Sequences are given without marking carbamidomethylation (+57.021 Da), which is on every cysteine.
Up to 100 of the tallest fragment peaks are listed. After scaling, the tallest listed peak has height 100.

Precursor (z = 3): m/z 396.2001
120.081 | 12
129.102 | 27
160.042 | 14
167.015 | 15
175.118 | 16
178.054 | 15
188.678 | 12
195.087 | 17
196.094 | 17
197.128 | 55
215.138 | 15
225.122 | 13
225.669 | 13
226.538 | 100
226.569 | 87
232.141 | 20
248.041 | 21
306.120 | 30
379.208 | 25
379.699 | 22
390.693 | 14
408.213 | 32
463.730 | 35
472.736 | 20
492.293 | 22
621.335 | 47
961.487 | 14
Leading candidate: ELEGHELFGR
Reliability: 99%
Modifications: none | Formula: C52H79N15O17 | Mass error: +0.5 ppm | Matched intensity: 38% | Bond coverage: 8 of 9 | Protein's organism: Fervidobacterium changbaicum | Observed mass: 1185.578 Da
What each peak is: {"175.118": "y1", "232.141": "y2", "379.208": "y3", "492.293": "y4", "621.335": "y5", "379.699": "y6²⁺", "408.213": "y7²⁺", "472.736": "y8²⁺", "463.730": "y8-H2O²⁺", "225.122": "b2-H2O", "215.138": "a2", "120.081": "Imm-F"}

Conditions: Organism of origin: Fervidobacterium changbaicum. Sample conditions: strain: CBS-1; genome: CP026721. The enzyme used for digestion was trypsin. Tandem mass spectra were obtained on Orbitrap Exploris 480.